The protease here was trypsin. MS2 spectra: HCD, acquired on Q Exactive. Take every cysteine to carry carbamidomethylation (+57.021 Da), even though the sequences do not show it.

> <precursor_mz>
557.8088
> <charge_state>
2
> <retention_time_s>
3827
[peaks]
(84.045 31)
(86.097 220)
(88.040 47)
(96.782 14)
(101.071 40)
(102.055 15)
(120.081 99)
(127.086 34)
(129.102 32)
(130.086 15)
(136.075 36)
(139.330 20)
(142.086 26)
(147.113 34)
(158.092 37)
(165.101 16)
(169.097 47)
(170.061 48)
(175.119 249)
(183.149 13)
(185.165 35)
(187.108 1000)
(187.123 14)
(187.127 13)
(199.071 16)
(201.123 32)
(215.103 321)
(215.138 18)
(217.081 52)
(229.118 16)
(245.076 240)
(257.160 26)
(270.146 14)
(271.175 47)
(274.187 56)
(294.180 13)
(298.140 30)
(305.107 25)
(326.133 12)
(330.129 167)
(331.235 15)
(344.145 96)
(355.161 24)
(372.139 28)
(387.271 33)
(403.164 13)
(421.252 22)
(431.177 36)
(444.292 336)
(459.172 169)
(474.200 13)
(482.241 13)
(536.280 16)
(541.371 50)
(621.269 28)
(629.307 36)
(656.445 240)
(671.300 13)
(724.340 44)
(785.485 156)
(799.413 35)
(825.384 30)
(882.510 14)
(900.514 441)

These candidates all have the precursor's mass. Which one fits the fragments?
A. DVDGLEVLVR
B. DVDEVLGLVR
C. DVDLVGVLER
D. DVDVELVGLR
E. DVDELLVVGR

B, sequence DVDEVLGLVR.

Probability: 0.99
Fragment ions: 84.045: Imm-E-H2O, 86.097: Imm-L/I, 88.040: a1, 102.055: Imm-E, 158.092: y1-NH3, 175.119: y1, 187.108: a2, 201.123: internal EV-CO, 215.103: b2, 217.081: internal DE-CO, 229.118: internal EV, 245.076: internal DE, 257.160: y2-NH3, 274.187: y2, 326.133: internal VDE-H2O, 330.129: b3, 344.145: internal VDE, 387.271: y3, 431.177: a4, 444.292: y4, 459.172: b4, 656.445: y6, 785.485: y7, 882.510: y8-H2O, 900.514: y8
Probably mixed in: FCELAVQTGMDVFR, charge 3, m/z 558.27; its peaks: 421.252: y3, 536.280: y4, 621.269: b5, 724.340: y6